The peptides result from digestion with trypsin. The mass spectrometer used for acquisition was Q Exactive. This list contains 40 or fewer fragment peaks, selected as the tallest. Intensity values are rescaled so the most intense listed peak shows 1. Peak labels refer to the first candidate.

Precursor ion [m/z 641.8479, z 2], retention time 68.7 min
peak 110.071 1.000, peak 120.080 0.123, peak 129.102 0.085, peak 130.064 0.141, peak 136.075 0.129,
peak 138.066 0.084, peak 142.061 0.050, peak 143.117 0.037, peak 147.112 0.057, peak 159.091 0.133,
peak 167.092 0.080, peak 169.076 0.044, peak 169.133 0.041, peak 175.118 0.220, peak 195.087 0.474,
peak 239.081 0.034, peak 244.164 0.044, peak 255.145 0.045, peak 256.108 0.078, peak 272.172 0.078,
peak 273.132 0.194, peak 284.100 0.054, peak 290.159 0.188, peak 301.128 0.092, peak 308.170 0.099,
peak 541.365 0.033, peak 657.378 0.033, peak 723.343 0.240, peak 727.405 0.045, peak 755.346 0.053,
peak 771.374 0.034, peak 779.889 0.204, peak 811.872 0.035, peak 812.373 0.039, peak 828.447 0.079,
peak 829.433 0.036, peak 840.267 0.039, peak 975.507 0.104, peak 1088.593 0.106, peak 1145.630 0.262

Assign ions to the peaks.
[(110.07, "immonium H"), (120.08, "immonium F"), (136.08, "immonium Y"), (167.09, "a2"), (175.12, "y1"), (195.09, "b2"), (290.16, "b3-H2O"), (308.17, "b3"), (727.41, "y5"), (1145.63, "y9")]

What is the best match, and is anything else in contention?
HGLFTYYLLR (confidence 99%)

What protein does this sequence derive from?
Peptidase C14 caspase domain-containing protein (NITMOv2_3684, A0A0K2GGK9), residues 551 to 560.

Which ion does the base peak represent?
The annotation at m/z 110.071 is immonium H, which stands for the immonium ion of histidine.